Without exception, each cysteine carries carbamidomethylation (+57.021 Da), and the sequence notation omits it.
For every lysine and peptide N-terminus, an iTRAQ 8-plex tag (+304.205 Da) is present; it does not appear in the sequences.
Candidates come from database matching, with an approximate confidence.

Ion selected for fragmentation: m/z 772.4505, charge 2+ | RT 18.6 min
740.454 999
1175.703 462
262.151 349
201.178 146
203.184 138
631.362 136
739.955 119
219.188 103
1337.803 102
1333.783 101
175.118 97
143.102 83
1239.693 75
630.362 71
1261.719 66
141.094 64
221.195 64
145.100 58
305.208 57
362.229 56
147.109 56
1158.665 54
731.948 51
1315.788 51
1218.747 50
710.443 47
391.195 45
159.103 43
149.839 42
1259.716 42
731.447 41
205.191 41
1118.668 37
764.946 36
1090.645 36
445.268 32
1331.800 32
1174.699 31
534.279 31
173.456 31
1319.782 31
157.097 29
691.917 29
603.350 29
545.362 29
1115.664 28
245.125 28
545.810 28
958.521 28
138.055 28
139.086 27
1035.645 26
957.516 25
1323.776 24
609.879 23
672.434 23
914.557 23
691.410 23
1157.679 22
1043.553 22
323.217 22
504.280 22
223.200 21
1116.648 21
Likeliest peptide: GM[+15.9949]KVIESR
Confidence in the match: 90%
Modifications: oxidation on M2
Theoretical neutral mass: 1542.9013 Da
Mass error: -9.6 ppm
Intensity explained: 35%
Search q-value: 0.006
Order not shown by the fragments: none
Assignments: y1 175.118; y2-NH3 245.125; y2 262.151; b1 362.229; y3 391.195; b2-CH4SO 445.268; y4 504.280; y5 603.350; parent-CH4SO(2+) 740.454; y6 1035.645

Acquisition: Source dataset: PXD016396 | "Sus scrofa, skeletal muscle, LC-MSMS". The sample derives from Sus scrofa domesticus. Experimental condition: run type: fraction series; strain: Duroc x Landrace x Large White crossbred; material: longissimus dorsi skeletal muscle; multiplexed diets: control (1.31% lysine), lysine deficiency (0.83% lysine), lysine rescue, pooled reference; fraction: 12. Digestion of the proteins employed trypsin. MS/MS on Orbitrap Fusion, fragmentation by HCD.